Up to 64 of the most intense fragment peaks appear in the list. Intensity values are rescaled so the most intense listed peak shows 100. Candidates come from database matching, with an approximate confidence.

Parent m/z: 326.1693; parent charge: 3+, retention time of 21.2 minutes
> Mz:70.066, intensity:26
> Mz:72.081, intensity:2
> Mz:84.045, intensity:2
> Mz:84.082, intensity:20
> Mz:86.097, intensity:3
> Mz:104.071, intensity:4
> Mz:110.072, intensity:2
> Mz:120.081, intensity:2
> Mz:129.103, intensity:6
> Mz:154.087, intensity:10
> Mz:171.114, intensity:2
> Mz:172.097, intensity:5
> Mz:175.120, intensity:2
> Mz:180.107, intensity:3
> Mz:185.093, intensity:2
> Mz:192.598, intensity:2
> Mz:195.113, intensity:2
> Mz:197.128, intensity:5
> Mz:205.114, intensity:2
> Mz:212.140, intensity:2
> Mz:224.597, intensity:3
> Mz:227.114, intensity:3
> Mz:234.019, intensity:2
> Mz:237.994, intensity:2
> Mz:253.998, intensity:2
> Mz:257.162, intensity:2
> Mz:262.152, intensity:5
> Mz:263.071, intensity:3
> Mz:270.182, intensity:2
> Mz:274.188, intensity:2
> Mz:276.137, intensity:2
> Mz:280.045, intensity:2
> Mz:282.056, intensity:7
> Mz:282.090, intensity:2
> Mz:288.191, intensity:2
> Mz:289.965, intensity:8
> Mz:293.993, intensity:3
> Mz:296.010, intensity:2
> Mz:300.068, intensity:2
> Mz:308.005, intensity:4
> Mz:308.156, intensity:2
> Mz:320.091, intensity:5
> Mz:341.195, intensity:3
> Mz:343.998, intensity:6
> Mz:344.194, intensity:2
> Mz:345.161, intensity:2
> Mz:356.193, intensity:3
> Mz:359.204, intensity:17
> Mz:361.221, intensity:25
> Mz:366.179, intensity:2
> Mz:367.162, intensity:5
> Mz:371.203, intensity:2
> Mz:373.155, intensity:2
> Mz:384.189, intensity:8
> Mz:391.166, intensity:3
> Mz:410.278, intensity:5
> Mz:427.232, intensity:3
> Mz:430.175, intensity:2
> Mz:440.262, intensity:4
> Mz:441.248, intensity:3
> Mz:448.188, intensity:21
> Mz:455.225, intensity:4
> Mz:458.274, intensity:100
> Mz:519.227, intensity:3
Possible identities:
1. KM[Oxidation]DGAPSRV | 99%
Calculated monoisotopic mass: 975.4808 Da
Precursor error: +5.4 ppm
Species: Homo sapiens
Order not fixed by the main ion series: K1-M2, R8-V9
Identified fragments: immonium P (70.066) | immonium V (72.081) | immonium K-17 (84.082) | internal PS (185.093) | b2-64 (212.140) | b4^2+ (224.597) | y2-17 (257.162) | internal M[Oxidation]D (263.071) | y2 (274.188) | b2 (276.137) | internal M[Oxidation]DG (320.091) | internal PSR (341.195) | y3-17 (344.194) | y3 (361.221) | b3-18 (373.155) | b4-64 (384.189) | b3 (391.166) | b4-18 (430.175) | y4-18 (440.262) | y4-17 (441.248) | b4 (448.188) | b5-64 (455.225) | y4 (458.274) | b5 (519.227)

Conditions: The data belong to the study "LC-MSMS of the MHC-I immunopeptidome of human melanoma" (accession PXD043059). Taxon: Homo sapiens. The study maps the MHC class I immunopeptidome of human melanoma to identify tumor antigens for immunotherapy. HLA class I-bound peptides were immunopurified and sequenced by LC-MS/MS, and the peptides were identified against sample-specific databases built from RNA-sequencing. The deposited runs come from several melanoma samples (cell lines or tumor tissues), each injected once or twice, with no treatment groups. Data were acquired on peptides that had not been treated with a protease. What were the spectra measured on? orbitrap.